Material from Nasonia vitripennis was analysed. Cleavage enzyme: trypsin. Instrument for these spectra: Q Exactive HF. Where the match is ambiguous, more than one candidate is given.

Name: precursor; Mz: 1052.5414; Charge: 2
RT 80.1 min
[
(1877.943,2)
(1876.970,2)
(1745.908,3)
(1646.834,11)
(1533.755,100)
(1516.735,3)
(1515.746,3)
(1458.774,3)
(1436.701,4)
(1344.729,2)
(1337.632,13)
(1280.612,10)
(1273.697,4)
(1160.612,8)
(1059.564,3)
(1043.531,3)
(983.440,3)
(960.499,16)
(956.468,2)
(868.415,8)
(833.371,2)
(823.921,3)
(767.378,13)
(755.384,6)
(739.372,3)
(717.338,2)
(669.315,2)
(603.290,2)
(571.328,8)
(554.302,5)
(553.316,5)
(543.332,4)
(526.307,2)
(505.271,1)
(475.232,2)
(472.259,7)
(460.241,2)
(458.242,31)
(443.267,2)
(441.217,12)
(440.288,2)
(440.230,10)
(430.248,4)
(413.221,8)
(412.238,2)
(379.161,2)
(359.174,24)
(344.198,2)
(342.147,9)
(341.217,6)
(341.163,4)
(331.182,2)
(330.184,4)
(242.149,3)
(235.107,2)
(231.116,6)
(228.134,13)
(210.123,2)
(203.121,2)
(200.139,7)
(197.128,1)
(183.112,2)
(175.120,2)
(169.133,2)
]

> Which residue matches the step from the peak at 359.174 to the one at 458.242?
Measured gap 99.068 versus residue mass 99.068: a match to valine (V).

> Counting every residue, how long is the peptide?
Its length is 19 residues.

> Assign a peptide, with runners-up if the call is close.
QVMVIPVGPSLDEYATQTR
Certainty: 99%

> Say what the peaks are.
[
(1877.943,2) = ?
(1876.970,2) = ?
(1745.908,3) = y16
(1646.834,11) = y15
(1533.755,100) = y14
(1516.735,3) = y14-NH3
(1515.746,3) = y14-H2O
(1458.774,3) = ?
(1436.701,4) = y13
(1344.729,2) = ?
(1337.632,13) = y12
(1280.612,10) = y11
(1273.697,4) = ?
(1160.612,8) = ?
(1059.564,3) = ?
(1043.531,3) = prec-H2O(2+)
(983.440,3) = y8
(960.499,16) = ?
(956.468,2) = ?
(868.415,8) = y7
(833.371,2) = ?
(823.921,3) = y15(2+)
(767.378,13) = y14(2+)
(755.384,6) = ?
(739.372,3) = y6
(717.338,2) = ?
(669.315,2) = y12(2+)
(603.290,2) = ?
(571.328,8) = b5
(554.302,5) = b5-NH3
(553.316,5) = b5-H2O
(543.332,4) = a5
(526.307,2) = ?
(505.271,1) = y4
(475.232,2) = ?
(472.259,7) = ?
(460.241,2) = ?
(458.242,31) = b4
(443.267,2) = internal-VMVI
(441.217,12) = b4-NH3
(440.288,2) = ?
(440.230,10) = b4-H2O
(430.248,4) = a4
(413.221,8) = ?
(412.238,2) = ?
(379.161,2) = ?
(359.174,24) = b3
(344.198,2) = internal-MVI
(342.147,9) = b3-NH3
(341.217,6) = ?
(341.163,4) = b3-H2O
(331.182,2) = a3
(330.184,4) = internal-VMV
(242.149,3) = ?
(235.107,2) = internal-YA
(231.116,6) = internal-VM
(228.134,13) = b2
(210.123,2) = b2-H2O
(203.121,2) = internal-VM-CO
(200.139,7) = a2
(197.128,1) = internal-PV
(183.112,2) = ?
(175.120,2) = y1
(169.133,2) = internal-PV-CO
]

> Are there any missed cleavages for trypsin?
There are none.

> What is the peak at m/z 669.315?
The signal at m/z 669.315 corresponds to y12(2+), namely the last 12 residues (GPSLDEYATQTR), charge 2+.

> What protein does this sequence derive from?
threonine--tRNA ligase (A0A7M7HFP2), residues 617 to 635 (other genes whose proteins hold it: 1).